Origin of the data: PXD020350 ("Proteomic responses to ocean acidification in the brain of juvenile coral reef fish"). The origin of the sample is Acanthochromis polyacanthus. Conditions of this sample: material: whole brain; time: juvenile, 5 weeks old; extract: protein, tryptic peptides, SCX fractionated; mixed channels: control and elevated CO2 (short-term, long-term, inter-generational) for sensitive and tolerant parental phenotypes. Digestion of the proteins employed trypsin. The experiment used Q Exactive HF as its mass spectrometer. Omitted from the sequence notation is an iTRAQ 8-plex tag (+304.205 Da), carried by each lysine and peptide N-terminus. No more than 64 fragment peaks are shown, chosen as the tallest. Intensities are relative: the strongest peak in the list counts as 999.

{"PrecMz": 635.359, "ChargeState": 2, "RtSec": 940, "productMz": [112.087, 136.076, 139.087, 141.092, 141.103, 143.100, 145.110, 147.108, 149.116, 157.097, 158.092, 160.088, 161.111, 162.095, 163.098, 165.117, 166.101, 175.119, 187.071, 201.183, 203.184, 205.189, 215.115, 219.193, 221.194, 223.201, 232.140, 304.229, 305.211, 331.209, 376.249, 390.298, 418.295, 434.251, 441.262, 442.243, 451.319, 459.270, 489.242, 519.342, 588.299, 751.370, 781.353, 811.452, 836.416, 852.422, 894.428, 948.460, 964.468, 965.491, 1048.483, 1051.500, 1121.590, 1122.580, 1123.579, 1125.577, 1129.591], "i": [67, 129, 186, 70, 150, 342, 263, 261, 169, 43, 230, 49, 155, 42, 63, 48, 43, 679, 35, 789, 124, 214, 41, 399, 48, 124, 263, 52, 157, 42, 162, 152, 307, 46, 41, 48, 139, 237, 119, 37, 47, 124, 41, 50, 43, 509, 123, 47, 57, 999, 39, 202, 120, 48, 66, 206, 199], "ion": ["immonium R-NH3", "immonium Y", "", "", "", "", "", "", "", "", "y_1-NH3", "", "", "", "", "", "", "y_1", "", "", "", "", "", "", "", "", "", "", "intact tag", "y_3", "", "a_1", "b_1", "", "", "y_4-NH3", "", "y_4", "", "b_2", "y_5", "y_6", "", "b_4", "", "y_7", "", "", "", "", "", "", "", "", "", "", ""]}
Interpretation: ITYEQGVR
Certainty: high
Competing matches: none close
Modifications: only the fixed ones
Monoisotopic mass: 1268.7032 Da
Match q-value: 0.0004
Residues the ladder does not order: G6-V7